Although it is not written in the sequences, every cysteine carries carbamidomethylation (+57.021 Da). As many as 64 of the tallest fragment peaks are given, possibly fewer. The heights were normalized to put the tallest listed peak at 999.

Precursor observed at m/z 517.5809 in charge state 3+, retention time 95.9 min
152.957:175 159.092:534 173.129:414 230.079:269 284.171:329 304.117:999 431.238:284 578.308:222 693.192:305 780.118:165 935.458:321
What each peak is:
- y_2, 284.171
- y_3, 431.238
- y_4, 578.308
- y_7, 935.458
- b_2, 230.079
- imm W, 159.092
Peptide call: NDSIWDELFFHK (0.90)
Modifications: none | Formula: C73H99N17O21 | Precursor error: +0.5 ppm | Share of listed intensity explained: 49% | Bonds covered: 5 of 11 | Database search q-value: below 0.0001

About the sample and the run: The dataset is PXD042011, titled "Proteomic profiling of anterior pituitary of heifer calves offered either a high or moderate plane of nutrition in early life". Source species: Bos taurus. Recorded for this sample: material: anterior pituitary; time: 21 weeks of age. The proteins underwent trypsin digestion. Setup: Q Exactive HF, HCD.